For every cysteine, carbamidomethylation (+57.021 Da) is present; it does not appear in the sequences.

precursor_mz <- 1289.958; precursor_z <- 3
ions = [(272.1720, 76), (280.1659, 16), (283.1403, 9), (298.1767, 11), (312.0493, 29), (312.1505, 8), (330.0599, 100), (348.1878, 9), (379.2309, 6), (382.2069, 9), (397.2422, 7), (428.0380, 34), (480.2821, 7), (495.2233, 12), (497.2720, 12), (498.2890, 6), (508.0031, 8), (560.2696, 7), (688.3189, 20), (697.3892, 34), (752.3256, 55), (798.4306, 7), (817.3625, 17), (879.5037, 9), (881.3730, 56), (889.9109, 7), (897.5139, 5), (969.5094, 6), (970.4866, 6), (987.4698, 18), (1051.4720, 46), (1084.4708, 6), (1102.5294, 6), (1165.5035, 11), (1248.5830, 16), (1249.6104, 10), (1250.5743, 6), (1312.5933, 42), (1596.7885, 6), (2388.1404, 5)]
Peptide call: DGKPVTVTVELQQSNQTQVDSSTIFNGIEGAEM[+15.9949]SNK
How sure: 0.90
PTMs: oxidation on M33; Elemental formula: C161H263N45O63S; Intensity explained: 49%; Cleavages seen: 10 of 35; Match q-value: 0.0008; Measured neutral mass: 3866.852 Da
Matched peaks: 348.19 is y3 | 495.22 is y4 | 752.33 is y7 | 881.37 is y8 | 1051.47 is y10 | 1312.59 is y12 | 497.27 is b5 | 697.39 is b7 | 798.43 is b8 | 897.51 is b9 | 560.27 is y5-CH4SO | 987.47 is y10-CH4SO | 1248.58 is y12-CH4SO | 283.14 is b3-H2O | 280.17 is internal PVT-H2O | 298.18 is internal PVT | 397.24 is internal PVTV | 498.29 is internal PVTVT

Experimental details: Enzymatic digestion was performed using trypsin.